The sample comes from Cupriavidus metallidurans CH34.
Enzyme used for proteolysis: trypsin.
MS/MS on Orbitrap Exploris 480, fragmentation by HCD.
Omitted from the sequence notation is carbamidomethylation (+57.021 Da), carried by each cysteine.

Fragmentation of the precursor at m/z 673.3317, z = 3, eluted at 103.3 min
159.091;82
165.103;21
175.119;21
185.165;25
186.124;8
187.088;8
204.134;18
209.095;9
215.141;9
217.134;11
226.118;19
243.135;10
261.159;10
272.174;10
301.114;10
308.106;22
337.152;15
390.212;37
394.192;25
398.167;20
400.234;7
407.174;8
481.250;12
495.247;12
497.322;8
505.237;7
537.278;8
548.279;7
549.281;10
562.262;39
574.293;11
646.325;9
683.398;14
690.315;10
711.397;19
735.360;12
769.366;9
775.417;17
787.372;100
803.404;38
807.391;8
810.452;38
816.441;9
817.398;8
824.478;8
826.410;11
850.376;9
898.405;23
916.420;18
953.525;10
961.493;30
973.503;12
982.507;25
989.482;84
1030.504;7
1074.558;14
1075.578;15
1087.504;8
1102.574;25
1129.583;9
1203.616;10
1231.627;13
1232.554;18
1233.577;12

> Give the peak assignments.
159.091 (Imm-W), 186.124 (y2-H2O), 204.134 (y2), 215.141 (int IE-CO), 226.118 (int PQ), 243.135 (int IE), 301.114 (int QGD), 337.152 (y6-NH3 2+), 390.212 (y3), 394.192 (y7 2+), 398.167 (int PQGD), 495.247 (b8 2+), 505.237 (y4), 548.279 (b4), 562.262 (y5), 690.315 (y6), 769.366 (y7-H2O), 787.372 (y7), 803.404 (b7), 898.405 (y8-H2O), 916.420 (y8), 961.493 (a8), 989.482 (b8), 1102.574 (b9), 1203.616 (a10), 1231.627 (b10)

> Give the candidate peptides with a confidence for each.
YDLRPSAWIEPQGDWGK (prob. 99%)

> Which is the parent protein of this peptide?
Glucans biosynthesis protein G (mdoG, Q1LG62), residues 343 to 359.